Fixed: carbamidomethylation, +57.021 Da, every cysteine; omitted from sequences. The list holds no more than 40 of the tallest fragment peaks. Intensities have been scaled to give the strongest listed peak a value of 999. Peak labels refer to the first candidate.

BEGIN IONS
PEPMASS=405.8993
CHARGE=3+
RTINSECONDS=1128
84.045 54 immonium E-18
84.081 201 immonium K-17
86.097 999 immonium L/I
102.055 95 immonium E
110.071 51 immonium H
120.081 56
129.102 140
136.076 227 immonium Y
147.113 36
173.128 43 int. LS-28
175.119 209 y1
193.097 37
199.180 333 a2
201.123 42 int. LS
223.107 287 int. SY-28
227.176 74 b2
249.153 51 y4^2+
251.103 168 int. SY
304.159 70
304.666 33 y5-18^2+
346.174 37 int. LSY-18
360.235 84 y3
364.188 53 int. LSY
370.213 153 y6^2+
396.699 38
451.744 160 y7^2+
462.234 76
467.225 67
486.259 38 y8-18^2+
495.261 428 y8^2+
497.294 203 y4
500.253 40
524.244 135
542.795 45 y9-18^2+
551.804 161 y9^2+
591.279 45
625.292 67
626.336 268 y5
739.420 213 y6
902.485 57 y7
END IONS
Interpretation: ILSYIEHGKR
Confidence: 0.99
Could also be: none
Monoisotopic mass: 1214.6772 Da; Explained intensity: 86%; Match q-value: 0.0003

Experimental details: The protease used was trypsin. The peptides were measured on Q Exactive HF.